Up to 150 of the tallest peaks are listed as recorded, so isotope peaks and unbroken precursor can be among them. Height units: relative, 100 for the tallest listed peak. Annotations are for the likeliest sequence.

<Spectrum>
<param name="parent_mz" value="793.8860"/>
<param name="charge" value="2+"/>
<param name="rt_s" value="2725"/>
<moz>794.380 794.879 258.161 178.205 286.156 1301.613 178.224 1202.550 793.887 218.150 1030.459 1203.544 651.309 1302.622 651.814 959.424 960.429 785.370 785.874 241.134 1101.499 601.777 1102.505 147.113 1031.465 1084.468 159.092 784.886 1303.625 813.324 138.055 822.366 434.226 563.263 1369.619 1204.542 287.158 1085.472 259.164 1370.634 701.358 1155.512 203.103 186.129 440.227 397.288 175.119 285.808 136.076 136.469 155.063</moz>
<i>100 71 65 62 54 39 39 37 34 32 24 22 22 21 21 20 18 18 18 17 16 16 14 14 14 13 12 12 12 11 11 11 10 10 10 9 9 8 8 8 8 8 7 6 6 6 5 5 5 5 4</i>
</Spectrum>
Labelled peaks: 147.11 y1, 159.09 imm. W, 218.15 y2, 258.16 a2, 259.16 a2 M+1, 286.16 b2, 287.16 b2 M+1, 434.23 y4, 563.26 y5, 601.78 y11++, 651.31 y12++, 651.81 y12++ M+1, 784.89 precursor-H2O++, 785.37 precursor-NH3++, 785.87 precursor-NH3++ M+1, 793.89 precursor++, 822.37 y7, 959.42 y8, 960.43 y8 M+1, 1030.46 y9, 1031.47 y9 M+1, 1084.47 y10-NH3, 1085.47 y10-NH3 M+1, 1101.50 y10, 1102.51 y10 M+1, 1202.55 y11, 1203.54 y11 M+1, 1204.54 y11 M+2, 1301.61 y12, 1302.62 y12 M+1, 1303.63 y12 M+2, 1369.62 b12, 1370.63 b12 M+1
Leading candidate: WVVTAAHC(cam)VETDAK - 99%
Modifications: carbamidomethylation on C8; Calculated monoisotopic mass: 1585.7559 Da; Precursor error: +1.0 ppm; Share of listed intensity explained: 63%; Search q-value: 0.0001; Order taken from the database: W1-V2, C8-V9, T11-D12

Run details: Organism: Macaca mulatta. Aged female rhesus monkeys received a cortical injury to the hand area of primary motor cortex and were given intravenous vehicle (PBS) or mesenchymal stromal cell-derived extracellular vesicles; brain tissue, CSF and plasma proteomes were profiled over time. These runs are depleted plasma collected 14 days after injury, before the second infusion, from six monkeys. Sample conditions: material: depleted plasma; health: cortical injury of primary motor cortex; time: 14 days after injury (before second infusion). Enzymatic digestion was performed using trypsin. Acquired on Orbitrap Fusion Lumos with HCD.